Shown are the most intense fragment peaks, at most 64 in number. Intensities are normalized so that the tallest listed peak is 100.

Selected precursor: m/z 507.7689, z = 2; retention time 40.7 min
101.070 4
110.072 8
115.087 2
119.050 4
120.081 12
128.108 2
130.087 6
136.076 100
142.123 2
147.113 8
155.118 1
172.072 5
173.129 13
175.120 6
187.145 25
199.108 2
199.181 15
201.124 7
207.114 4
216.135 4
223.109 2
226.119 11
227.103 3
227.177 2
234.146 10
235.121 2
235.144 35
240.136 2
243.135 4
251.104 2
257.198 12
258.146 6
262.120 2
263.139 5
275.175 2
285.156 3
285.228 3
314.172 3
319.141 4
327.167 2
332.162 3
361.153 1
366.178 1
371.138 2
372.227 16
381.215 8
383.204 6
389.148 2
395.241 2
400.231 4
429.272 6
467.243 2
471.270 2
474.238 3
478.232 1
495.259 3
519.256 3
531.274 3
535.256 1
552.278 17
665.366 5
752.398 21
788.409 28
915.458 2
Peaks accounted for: y1 = 147.11; y2 = 234.15; y3 = 381.22; y4 = 495.26; y5 = 552.28; y6 = 665.37; y7 = 752.40; y8 = 915.46; b2 = 263.14; y1-NH3 = 130.09; y2-H2O = 216.14; y4-NH3 = 478.23; y5-NH3 = 535.26; b3-H2O = 332.16; a2 = 235.14; internal GN = 172.07; internal SI-CO = 173.13; internal SI = 201.12; internal YS-CO = 223.11; internal SIG-H2O = 240.14; internal YS = 251.10; internal SIG = 258.15; internal NF = 262.12; internal IGN = 285.16; internal GNF = 319.14; imm. F = 120.08; imm. Y = 136.08
Peptide matches: {"VYSIGNFSK": "firm, 99%"}
PTMs: none | Chemical formula: C47H71N11O14 | Explained intensity: 59% | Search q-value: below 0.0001 | Protein: Alanine--tRNA ligase (alaS, A0AA87NP49) | Location: 554-562 | Neutral mass: 1013.523 Da | Order not shown by the fragments: none

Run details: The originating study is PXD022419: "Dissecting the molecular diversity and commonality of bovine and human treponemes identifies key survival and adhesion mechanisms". Sample details: material: cell pellet. Cleaved with trypsin. Instrument used: Q Exactive.